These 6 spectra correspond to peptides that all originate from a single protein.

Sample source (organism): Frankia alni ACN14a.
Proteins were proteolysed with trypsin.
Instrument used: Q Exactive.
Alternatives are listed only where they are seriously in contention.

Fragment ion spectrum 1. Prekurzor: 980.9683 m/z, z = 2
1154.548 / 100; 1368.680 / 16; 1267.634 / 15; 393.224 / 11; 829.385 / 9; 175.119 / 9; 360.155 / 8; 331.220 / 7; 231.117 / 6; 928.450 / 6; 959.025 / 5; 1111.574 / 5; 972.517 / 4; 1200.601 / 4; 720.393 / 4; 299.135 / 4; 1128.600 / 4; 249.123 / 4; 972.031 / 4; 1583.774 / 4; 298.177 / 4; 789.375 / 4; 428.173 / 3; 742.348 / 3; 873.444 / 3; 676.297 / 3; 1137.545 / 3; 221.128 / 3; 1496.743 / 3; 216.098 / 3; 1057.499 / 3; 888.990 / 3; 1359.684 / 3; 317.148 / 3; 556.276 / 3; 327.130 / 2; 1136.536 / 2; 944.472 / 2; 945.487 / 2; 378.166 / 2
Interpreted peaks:
* 175.119 = y1
* 393.224 = y3
* 742.348 = y6
* 829.385 = y7
* 928.450 = y8
* 1057.499 = y9
* 1154.548 = y10
* 1267.634 = y11
* 1368.680 = y12
* 1496.743 = y13
* 1583.774 = y14
* 249.123 = b2
* 378.166 = b3
* 1136.536 = y10-H2O
* 360.155 = b3-H2O
* 676.297 = b6-H2O
* 789.375 = b7-H2O
* 221.128 = a2
* 216.098 = internal-SQ
* 299.135 = internal-SQT-H2O
* 317.148 = internal-SQT
* 1137.545 = y10-H2O isotope
Sequence: FTESQTLPEVSYADFAR (prob. 99%)

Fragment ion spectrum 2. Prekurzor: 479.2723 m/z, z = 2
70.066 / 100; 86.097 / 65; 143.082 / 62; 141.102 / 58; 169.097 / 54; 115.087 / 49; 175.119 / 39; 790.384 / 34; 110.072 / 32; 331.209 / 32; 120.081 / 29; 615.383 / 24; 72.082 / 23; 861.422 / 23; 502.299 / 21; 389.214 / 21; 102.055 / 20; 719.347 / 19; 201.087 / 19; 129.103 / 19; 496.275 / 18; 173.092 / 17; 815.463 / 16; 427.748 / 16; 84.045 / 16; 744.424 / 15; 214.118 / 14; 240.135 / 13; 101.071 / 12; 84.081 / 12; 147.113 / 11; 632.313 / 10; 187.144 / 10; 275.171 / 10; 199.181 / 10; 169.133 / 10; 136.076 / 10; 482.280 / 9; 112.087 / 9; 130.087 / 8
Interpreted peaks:
* 147.113 = y1
* 275.171 = y3
* 389.214 = y4
* 502.299 = y5
* 615.383 = y6
* 744.424 = y7
* 815.463 = y8
* 143.082 = b2
* 214.118 = b3
* 129.103 = y1-H2O
* 130.087 = y1-NH3
* 115.087 = a2
* 84.045 = E-H2O immonium
* 84.081 = K-NH3 immonium
* 86.097 = L/I immonium
* 102.055 = E immonium
Sequence: AAAELLNAGK (prob. 99%)

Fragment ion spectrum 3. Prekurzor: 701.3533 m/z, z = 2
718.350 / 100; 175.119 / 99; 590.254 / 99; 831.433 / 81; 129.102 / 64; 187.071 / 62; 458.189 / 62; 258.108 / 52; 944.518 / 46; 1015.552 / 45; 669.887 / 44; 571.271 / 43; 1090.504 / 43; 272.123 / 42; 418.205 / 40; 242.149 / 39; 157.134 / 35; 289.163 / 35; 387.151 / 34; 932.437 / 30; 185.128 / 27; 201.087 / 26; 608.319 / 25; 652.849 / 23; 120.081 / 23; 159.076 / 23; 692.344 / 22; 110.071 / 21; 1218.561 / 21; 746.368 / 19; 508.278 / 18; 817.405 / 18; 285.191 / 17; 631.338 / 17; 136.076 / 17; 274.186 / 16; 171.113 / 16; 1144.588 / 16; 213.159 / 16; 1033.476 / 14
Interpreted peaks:
* 175.119 = y1
* 289.163 = y2
* 418.205 = y3
* 590.254 = y5
* 718.350 = y6
* 831.433 = y7
* 944.518 = y8
* 1015.552 = y9
* 508.278 = y9^2+
* 1144.588 = y10
* 608.319 = y11^2+
* 187.071 = b2
* 258.108 = b3
* 387.151 = b4
* 458.189 = b5
* 571.271 = b6
* 159.076 = a2
* 692.344 = precursor-H2O^2+
* 157.134 = internal-AL-CO
* 185.128 = internal-AL
* 201.087 = internal-AE
* 272.123 = internal-AAE
Sequence: DAAEALLKGDENR (prob. 99%)

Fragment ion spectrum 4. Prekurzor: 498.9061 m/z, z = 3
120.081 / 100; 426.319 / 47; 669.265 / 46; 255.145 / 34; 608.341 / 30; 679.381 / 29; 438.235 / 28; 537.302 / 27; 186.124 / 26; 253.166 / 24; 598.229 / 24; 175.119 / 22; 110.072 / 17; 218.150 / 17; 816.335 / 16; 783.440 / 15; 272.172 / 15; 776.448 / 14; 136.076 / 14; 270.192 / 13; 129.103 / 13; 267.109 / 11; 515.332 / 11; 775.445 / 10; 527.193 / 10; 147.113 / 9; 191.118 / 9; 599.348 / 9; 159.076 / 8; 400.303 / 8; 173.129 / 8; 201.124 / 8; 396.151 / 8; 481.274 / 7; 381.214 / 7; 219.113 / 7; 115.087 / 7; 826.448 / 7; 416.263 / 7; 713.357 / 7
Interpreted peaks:
* 147.113 = y1
* 218.150 = y2
* 381.214 = y3
* 438.235 = y4
* 537.302 = y5
* 608.341 = y6
* 679.381 = y7
* 826.448 = y8
* 267.109 = b2
* 396.151 = b3
* 527.193 = b4
* 598.229 = b5
* 669.265 = b6
* 816.335 = b7
* 129.103 = y1-H2O
* 201.124 = y2-NH3
* 191.118 = internal-AF-CO
* 219.113 = internal-AF
* 110.072 = H immonium
* 120.081 = F immonium
* 136.076 = Y immonium
Sequence: HEEMAAFAAVGYAK (prob. 99%)

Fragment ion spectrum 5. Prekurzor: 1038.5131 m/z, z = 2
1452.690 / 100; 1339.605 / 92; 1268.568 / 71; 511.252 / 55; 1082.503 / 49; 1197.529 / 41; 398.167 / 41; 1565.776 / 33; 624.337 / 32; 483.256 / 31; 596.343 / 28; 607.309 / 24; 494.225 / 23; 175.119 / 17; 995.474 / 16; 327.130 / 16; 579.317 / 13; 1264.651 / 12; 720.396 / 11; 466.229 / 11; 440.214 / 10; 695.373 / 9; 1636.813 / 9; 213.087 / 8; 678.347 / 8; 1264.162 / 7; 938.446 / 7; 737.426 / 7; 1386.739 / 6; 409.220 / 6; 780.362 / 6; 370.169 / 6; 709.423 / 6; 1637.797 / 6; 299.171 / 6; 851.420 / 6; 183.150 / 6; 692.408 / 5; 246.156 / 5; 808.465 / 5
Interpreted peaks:
* 175.119 = y1
* 246.156 = y2
* 409.220 = y3
* 851.420 = y7
* 938.446 = y8
* 995.474 = y9
* 1082.503 = y10
* 1197.529 = y11
* 1268.568 = y12
* 1339.605 = y13
* 1452.690 = y14
* 1565.776 = y15
* 1636.813 = y16
* 440.214 = b4
* 511.252 = b5
* 624.337 = b6
* 737.426 = b7
* 808.465 = b8
* 494.225 = b5-NH3
* 607.309 = b6-NH3
* 720.396 = b7-NH3
* 183.150 = a2
* 483.256 = a5
* 596.343 = a6
* 709.423 = a7
* 213.087 = internal-PD
* 299.171 = internal-NAI
* 327.130 = internal-PDN
* 398.167 = internal-PDNA
Sequence: LPDNAILAADSGSAANWYAR (prob. 99%)

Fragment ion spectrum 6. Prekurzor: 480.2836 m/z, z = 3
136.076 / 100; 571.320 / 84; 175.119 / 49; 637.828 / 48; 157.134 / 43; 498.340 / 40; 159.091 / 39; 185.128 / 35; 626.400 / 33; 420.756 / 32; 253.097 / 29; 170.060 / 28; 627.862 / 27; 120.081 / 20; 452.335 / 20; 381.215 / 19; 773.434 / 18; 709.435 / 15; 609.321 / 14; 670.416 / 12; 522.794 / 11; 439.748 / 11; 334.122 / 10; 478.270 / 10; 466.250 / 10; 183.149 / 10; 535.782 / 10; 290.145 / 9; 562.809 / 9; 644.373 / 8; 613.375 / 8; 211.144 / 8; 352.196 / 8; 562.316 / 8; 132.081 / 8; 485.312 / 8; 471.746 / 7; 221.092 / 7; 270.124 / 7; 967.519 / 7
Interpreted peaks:
* 175.119 = y1
* 290.145 = y2
* 352.196 = y5^2+
* 466.250 = y7^2+
* 522.794 = y8^2+
* 571.320 = y9^2+
* 381.215 = y9^3+
* 627.862 = y10^2+
* 185.128 = b2
* 562.316 = y9-H2O^2+
* 562.809 = y9-NH3^2+
* 157.134 = a2
Sequence: ALLPLLDRKEDR (prob. 99%)

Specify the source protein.
Pyruvate dehydrogenase (FRAAL1802, Q0RPS6).

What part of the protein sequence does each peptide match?
HEEMAAFAAVGYAK (50-63), AAAELLNAGK (200-209), ALLPLLDRKEDR (327-338), LPDNAILAADSGSAANWYAR (379-398), FTESQTLPEVSYADFAR (494-510), DAAEALLKGDENR (563-575).

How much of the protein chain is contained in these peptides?
Residue count: 86 covered of 595 total (14%).